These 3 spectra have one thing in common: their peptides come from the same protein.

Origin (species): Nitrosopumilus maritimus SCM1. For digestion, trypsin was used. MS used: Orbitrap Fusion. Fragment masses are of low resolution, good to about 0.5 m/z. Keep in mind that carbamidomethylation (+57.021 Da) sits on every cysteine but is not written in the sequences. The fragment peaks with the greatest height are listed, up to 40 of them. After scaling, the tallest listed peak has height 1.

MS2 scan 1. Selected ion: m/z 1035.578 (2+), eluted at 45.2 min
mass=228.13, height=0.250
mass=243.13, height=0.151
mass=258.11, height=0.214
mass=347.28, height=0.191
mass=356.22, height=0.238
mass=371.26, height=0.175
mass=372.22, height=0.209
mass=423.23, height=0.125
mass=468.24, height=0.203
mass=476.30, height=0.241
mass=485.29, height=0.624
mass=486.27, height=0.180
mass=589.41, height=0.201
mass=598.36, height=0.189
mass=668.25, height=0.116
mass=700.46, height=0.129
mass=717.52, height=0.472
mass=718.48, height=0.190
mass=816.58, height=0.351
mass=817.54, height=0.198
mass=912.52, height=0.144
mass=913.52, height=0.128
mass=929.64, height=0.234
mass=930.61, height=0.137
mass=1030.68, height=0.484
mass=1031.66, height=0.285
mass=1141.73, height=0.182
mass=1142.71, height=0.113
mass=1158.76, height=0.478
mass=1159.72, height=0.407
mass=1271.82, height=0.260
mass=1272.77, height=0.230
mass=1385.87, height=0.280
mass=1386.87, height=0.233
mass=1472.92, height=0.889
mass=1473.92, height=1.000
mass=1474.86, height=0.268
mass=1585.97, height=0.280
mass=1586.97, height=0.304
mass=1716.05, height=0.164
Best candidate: LNQEISNLQTLVQIESLK
Match probability: 0.99
Runners-up: nothing close
Peak identities: 1473.92: y13 iso1; 1472.92: y13; 485.29: b4; 1030.68: y9; 1158.76: y10; 717.52: y6; 1159.72: y10 iso1; 816.58: y7; 1586.97: y14 iso1; 1031.66: y9 iso1; 1385.87: y12; 1585.97: y14; 1271.82: y11; 228.13: b2; 476.30: y4; 356.22: b3; 929.64: y8; 1386.87: y12 iso1; 1272.77: y11 iso1; 468.24: b4-17; 589.41: y5; 817.54: y7 iso1; 347.28: y3; 718.48: y6 iso1; 598.36: b5; 1141.73: b10 or y10-17; 486.27: b4 iso1; 912.52: b8; 930.61: y8 iso1; 700.46: y6-17; 668.25: b6-17

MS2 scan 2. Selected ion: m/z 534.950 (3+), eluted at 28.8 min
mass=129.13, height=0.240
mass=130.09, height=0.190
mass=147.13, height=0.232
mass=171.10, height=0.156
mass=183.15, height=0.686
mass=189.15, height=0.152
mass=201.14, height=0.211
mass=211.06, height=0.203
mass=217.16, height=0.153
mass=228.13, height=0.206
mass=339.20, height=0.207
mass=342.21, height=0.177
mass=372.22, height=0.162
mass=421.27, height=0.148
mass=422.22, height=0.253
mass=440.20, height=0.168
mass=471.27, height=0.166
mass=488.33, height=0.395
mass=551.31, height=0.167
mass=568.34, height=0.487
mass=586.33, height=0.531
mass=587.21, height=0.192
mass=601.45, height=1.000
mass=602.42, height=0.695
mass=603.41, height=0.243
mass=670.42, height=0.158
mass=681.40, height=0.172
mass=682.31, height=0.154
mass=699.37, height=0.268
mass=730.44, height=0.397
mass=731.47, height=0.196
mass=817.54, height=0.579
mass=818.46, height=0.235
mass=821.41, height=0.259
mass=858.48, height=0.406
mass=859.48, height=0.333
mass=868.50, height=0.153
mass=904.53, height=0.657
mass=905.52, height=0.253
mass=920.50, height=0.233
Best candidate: QVQTELSSELNNLK
Match probability: 0.99
Runners-up: nothing close
Peak identities: 601.45: y5; 904.53: y8; 817.54: y7; 586.33: b5; 568.34: b5-18; 730.44: y6; 488.33: y4; 699.37: b6; 905.52: y8 iso1; 129.13: y1-18; 818.46: y7 iso1; 147.13: y1; 339.20: b3-17; 228.13: b2; 211.06: b2-17; 731.47: y6 iso1; 587.21: b5 iso1; 681.40: b6-18; 440.20: b4-17; 471.27: y4-17

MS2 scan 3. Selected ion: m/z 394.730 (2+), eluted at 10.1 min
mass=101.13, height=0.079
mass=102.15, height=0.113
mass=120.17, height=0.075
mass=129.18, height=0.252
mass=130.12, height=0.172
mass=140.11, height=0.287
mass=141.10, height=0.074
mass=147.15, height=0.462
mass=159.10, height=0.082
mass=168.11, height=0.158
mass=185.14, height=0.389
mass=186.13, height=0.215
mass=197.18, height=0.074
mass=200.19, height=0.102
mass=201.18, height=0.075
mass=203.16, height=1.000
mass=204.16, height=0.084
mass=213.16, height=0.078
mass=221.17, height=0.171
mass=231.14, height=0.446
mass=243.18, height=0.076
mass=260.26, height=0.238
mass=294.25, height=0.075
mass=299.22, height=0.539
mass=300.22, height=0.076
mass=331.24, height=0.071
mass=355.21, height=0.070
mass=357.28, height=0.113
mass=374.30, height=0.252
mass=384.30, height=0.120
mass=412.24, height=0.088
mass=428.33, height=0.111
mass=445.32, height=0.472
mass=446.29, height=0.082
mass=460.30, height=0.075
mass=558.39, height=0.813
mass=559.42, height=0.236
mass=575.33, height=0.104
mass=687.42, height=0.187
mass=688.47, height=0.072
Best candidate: TELANLK
Match probability: 0.99
Runners-up: nothing close
Peak identities: 203.16: a2; 558.39: y5; 445.32: y4; 147.15: y1; 231.14: b2; 374.30: y3; 129.18: y1-18; 260.26: y2; 559.42: y5 iso1; 687.42: y6; 357.28: y3-17; 428.33: y4-17; 446.29: y4 iso1; 213.16: b2-18; 243.18: y2-17; 688.47: y6 iso1

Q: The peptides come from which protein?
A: Uncharacterized protein (Nmar_1738, A9A2V7).

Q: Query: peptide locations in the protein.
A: QVQTELSSELNNLK (96-109), LNQEISNLQTLVQIESLK (122-139), TELANLK (140-146).

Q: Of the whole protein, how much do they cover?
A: 39 of its 153 residues (25%).